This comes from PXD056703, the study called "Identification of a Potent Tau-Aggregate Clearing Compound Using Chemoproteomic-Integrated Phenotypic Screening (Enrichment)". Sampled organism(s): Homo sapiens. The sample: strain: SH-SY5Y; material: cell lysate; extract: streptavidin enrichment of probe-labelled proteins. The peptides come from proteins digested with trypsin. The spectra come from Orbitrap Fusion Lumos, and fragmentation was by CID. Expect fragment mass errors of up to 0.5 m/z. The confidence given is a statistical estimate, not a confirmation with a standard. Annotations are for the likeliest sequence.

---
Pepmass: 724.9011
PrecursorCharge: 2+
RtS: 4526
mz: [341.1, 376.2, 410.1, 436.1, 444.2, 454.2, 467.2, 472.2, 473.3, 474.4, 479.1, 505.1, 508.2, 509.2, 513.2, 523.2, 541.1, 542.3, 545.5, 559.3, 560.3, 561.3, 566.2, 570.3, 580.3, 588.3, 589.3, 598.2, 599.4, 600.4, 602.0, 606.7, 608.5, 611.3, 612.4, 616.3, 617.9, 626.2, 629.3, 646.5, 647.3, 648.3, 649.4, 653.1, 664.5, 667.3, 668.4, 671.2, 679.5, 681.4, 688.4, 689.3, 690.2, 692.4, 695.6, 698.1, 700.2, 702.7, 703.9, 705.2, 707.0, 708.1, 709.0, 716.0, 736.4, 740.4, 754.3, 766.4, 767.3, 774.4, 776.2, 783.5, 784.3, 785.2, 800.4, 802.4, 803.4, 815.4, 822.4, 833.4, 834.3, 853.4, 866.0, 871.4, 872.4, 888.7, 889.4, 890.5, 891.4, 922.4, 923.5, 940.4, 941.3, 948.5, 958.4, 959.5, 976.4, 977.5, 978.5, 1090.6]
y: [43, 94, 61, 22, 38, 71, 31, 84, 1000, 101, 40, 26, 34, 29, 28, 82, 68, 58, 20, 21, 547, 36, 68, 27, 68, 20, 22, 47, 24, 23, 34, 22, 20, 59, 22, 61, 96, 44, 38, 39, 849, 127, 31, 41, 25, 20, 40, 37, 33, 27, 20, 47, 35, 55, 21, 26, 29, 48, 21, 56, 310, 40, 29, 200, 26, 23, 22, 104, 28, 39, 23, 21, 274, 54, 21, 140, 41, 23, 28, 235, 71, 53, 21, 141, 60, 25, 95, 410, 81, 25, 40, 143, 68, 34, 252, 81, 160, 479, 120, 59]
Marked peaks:
ion	m/z
y1	376.2
y2	473.3
y3	560.3
y4	647.3
y5	833.4
y6	890.5
y7	977.5
y8	1090.6
y10²⁺	617.9
b5	472.2
b6	559.3
b7	616.3
b8	802.4
b9	889.4
b10	976.4
y4-H2O	629.3
y5-H2O	815.4
b4-H2O	341.1
b5-H2O	454.2
b8-H2O	784.3
b9-H2O	871.4
b10-H2O	958.4
precursor-H2O²⁺	716.0
y2 M+1	474.4
y3 M+1	561.3
y4 M+1	648.3
b8-H2O M+1	785.2
b8 M+1	803.4
y5 M+1	834.3
y6 M+1	891.4
y7 M+1	978.5
First choice: LTGSLSGWSSPK[TMT6plex]
Reliability: very strong
PTMs: a TMT 6/10/11-plex tag on K12
Mass error: +0.2 ppm
Share of listed intensity explained: 67%
Cleavages seen: 9 of 11
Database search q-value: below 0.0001
Species: Homo sapiens
Observed mass: 1447.788 Da
Order not fixed by the main ion series: L1-T2, G3-S4